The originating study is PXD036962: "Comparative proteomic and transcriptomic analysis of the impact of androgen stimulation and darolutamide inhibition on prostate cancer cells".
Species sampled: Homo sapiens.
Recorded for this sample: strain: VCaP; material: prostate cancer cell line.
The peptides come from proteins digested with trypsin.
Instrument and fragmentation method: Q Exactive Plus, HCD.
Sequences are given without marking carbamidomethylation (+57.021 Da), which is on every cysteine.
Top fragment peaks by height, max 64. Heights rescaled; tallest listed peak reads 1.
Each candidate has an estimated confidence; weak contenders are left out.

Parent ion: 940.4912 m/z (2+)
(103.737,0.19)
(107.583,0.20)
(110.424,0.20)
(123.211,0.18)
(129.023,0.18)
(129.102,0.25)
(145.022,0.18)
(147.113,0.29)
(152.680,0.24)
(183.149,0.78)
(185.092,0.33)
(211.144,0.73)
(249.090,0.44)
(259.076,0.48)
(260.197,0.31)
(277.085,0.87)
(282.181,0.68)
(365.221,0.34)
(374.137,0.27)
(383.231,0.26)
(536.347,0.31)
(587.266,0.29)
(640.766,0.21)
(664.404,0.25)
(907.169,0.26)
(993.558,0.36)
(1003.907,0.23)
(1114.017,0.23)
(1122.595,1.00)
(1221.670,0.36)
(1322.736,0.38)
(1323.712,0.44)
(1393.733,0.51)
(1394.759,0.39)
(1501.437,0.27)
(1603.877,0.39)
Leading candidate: M[Oxidation]EPLATVESLEQYLLK, high
Molecular formula: C84H138N18O28S | Calculated mass: 1878.9649 Da | Precursor mass error: +1.6 ppm | Explained intensity: 67% | From protein: E3 ubiquitin-protein ligase HECTD1 (HECTD1, Q9ULT8) | Protein's organism: Homo sapiens | Precursor neutral mass: 1878.968 Da
Labelled peaks:
- y1-H2O, 129.102
- y1, 147.113
- internal PL-CO, 183.149
- internal PL, 211.144
- a2, 249.090
- b2-H2O, 259.076
- y2, 260.197
- b2, 277.085
- internal PLA, 282.181
- b3, 374.137
- internal PLAT, 383.231
- y4, 536.347
- y5, 664.404
- y8, 993.558
- y9, 1122.595
- y10, 1221.670
- y11, 1322.736
- y12, 1393.733
- y14, 1603.877